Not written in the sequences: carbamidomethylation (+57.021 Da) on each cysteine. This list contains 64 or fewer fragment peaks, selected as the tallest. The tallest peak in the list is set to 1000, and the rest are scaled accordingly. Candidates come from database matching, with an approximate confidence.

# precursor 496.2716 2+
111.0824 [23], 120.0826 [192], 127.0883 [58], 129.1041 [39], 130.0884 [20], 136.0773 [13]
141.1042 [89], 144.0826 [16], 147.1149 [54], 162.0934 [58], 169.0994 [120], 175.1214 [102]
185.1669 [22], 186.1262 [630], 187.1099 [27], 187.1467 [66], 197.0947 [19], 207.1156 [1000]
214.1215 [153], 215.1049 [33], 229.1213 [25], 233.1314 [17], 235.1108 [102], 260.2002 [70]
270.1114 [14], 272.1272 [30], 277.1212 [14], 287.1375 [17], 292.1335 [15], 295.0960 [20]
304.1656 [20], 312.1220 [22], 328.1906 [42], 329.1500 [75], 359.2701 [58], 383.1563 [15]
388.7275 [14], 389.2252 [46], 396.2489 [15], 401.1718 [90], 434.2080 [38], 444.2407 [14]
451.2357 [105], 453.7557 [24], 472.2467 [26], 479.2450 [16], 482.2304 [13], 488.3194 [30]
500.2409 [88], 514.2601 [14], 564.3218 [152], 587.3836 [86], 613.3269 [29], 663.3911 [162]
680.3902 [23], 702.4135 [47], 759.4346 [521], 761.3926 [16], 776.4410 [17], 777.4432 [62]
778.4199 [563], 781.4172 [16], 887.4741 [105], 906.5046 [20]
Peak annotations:
| m/z | ion |
|---|---|
| 175.1214 | y1 +R |
| 304.1656 | y2 +E |
| 451.2357 | y3 +F |
| 564.3218 | y4 +I |
| 663.3911 | y5 +V |
| 778.4199 | y6 +D |
| 214.1215 | b2 +NV |
| 329.1500 | b3 +D |
| 287.1375 | y2-NH3 |
| 434.2080 | y3-NH3 |
| 761.3926 | y6-NH3 |
| 197.0947 | b2-NH3 |
| 312.1220 | b3-NH3 |
| 186.1262 | a2 |
| 187.1099 | internal-VD-CO |
| 215.1049 | internal-VD |
| 277.1212 | internal-FE |
| 328.1906 | internal-DVI |
| 120.0826 | immonium F |
Suggested sequence: NVDVIFER
Conf.: 0.99
PTMs: none | Chemical formula: C44H70N12O14 | Monoisotopic mass: 990.5134 Da | Error: +15.3 ppm | Explained intensity: 42% | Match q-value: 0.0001 | Organism: Carnobacterium maltaromaticum

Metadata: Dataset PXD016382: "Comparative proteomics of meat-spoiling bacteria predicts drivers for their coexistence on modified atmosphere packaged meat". The sample: material: bacterial cells; medium: meat simulation medium; time: exponential growth phase. Digestion: trypsin. For these measurements the instrument was Q Exactive HF-X and fragmentation was done by HCD.